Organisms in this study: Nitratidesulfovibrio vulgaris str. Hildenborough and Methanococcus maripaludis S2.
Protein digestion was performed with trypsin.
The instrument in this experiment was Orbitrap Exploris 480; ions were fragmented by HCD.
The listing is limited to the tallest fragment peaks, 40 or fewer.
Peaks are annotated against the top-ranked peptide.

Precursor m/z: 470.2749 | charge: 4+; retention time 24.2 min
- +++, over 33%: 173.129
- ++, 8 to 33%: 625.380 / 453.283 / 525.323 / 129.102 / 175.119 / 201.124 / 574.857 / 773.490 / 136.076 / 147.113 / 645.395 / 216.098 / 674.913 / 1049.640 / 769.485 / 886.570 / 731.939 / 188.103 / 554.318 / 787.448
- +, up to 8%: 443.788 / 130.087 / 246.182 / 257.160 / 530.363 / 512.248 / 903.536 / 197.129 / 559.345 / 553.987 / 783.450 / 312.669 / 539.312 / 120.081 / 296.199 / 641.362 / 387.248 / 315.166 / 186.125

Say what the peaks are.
{"129.10": "y1-H2O+", "130.09": "y1-NH3+", "136.08": "immonium Y", "147.11": "y1+", "173.13": "y3++", "186.13": "internal-GK", "188.10": "internal-NT-CO", "201.12": "b2+", "216.10": "internal-NT", "246.18": "y2+", "296.20": "y8+++", "315.17": "b3+", "387.25": "y7++", "443.79": "y8++", "512.25": "b5-H2O+", "525.32": "y9++", "530.36": "y5+", "574.86": "y10++", "625.38": "y11++", "645.40": "y6+", "674.91": "y12++", "731.94": "y13++", "773.49": "y7+", "886.57": "y8+", "1049.64": "y9+"}

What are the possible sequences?
* SINTNVTVYLKDGKVVK | firm

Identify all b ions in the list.
b2 and b3.

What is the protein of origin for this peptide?
Putative snRNP Sm-like protein (MMP1148, Q6LY45, Methanococcus maripaludis), residues 14 to 30.

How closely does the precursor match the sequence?
Theoretical m/z 470.2728; mass error +4.4 ppm.

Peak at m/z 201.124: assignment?
The ion at m/z 201.124 is b2+, corresponding to the first 2 residues (SI), charge 1+.